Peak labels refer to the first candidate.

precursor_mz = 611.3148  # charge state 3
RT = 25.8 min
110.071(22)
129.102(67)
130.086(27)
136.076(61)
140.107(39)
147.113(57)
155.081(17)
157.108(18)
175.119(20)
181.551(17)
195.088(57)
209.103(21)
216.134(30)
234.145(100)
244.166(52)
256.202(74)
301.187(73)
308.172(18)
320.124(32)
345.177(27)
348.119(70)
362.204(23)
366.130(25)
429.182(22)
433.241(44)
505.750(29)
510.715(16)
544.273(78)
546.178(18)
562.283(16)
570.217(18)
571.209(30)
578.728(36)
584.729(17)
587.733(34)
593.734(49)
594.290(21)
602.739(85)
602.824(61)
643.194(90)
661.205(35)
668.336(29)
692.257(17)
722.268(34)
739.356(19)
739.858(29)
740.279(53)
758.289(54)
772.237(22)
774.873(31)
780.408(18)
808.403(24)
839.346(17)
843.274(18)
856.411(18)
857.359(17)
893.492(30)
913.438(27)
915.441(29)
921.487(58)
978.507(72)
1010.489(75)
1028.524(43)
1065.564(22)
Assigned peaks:
175.119,y1 +R
668.336,y6
856.411,y8 +ST
913.438,y9 +G
1010.489,y10 +P
505.750,y10^2
739.356,y14^2
774.873,y15^2 +A
157.108,y1-18
256.202,a2
110.071,H immonium
739.858,y14^2+i
Shortlist:
- K(+56.03)VAHSDKPGSTSTASFR (prob. 0.30)
- KVAHSDK(+56.03)PGSTSTASFR (prob. 0.05)
Positional isomers that this scan does not fully resolve.
Measured neutral mass: 1830.923 Da

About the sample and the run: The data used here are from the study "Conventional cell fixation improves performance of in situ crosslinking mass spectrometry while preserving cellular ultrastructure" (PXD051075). Organisms in this study: Escherichia coli and Homo sapiens. The sample: strain: A549; material: cells; treatment: no fixation; dose: 1 mM labeling reagent; time: 30 min labeling; medium: Ham's F-12K with 10% FBS. Protease: trypsin. Fragmentation was carried out by HCD, with Orbitrap Eclipse as the instrument.